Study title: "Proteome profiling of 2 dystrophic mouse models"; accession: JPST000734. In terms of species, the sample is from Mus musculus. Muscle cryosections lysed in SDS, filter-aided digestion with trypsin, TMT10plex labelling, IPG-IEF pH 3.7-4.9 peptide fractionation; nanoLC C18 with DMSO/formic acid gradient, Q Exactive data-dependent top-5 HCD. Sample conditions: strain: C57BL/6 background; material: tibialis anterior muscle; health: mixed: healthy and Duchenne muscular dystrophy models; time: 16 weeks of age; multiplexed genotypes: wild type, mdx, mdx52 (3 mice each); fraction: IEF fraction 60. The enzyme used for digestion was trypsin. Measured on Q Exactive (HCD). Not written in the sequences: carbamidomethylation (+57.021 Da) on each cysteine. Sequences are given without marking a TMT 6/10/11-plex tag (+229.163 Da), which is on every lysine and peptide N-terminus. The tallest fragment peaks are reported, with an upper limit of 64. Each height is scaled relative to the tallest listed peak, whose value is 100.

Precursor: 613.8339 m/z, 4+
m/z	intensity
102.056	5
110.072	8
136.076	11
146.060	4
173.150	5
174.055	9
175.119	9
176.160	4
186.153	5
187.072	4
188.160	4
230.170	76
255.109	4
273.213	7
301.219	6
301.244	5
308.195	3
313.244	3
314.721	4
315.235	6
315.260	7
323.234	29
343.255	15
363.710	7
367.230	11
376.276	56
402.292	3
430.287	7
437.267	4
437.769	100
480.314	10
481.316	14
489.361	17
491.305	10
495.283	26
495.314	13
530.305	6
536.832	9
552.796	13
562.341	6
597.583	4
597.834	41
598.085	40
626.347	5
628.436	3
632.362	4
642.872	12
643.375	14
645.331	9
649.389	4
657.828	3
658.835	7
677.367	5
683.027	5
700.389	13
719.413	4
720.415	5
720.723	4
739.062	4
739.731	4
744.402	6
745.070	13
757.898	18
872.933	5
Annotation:
m/z 376.276: y1 +K
m/z 489.361: y2 +I
m/z 323.234: y3++ +R
m/z 437.769: y6++ +GGD
m/z 495.283: y7++ +D
m/z 552.796: y8++ +D
m/z 658.835: y10++ +PD
m/z 343.255: b1 +L
m/z 430.287: b2 +S
m/z 632.362: b3 +W[Oxidation]
m/z 495.314: b4++ +K
m/z 628.436: y3-NH3
m/z 314.721: y3-NH3++
m/z 315.260: a1
m/z 402.292: a2
m/z 597.834: precursor-CH4SO++++
m/z 230.170: cleaved tag
m/z 598.085: precursor-CH4SO++++ isotope
Proposed sequence: LSW[Oxidation]KM[Oxidation]PDDDGGDRIK [highly likely, 90%]
Formula: C98[13C]12H177N24[15N]3O33S
Precursor error: +1.2 ppm
Intensity explained: 59%
Protein: Titin (Ttn, A2ASS6)
Organism: Mus musculus
Measured neutral mass: 2451.306 Da
Stretches of unproven order: P6-D7, G10-D12